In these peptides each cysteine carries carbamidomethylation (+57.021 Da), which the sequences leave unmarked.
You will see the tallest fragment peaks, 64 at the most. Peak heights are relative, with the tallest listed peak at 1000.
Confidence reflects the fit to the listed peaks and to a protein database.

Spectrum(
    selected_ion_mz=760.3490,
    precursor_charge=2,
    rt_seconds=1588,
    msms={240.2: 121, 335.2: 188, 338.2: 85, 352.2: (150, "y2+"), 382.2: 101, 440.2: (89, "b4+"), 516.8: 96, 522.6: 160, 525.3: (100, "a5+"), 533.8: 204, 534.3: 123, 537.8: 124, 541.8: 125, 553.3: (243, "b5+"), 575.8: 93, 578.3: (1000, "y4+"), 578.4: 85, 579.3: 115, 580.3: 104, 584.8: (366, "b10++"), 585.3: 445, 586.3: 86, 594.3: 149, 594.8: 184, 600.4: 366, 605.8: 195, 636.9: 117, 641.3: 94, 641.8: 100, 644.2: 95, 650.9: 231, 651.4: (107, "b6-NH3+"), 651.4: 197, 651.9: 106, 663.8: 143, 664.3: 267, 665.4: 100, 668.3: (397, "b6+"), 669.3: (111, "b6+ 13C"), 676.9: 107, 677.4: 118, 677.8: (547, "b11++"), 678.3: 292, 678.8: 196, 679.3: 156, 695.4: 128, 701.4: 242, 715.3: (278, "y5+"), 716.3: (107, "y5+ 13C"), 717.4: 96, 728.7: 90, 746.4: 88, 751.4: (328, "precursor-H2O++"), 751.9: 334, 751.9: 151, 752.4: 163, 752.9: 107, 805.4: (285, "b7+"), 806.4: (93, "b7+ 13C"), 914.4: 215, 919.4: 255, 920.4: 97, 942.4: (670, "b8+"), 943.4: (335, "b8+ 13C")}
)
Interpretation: (-17.03)-QAEKLDHHPEWF - 0.99
Modified residues: cyclisation to pyroglutamate on the N-terminus; Intensity explained: 41%; Bond coverage: 7 of 11; From protein: Pterin-4-alpha-carbinolamine dehydratase (PCBD1, P61457); Protein positions: 56-67; Species: Homo sapiens; Observed mass: 1518.683 Da; Stretches of unproven order: Q1-K4, P9-E10

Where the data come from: Sampled organism(s): Homo sapiens. Experimental condition: material: neural retina; clinical group: healthy (no visual impairment). The peptides result from digestion with chymotrypsin. The instrument used was timsTOF Pro 2. MS2 resolution: low (0.5 m/z tolerance).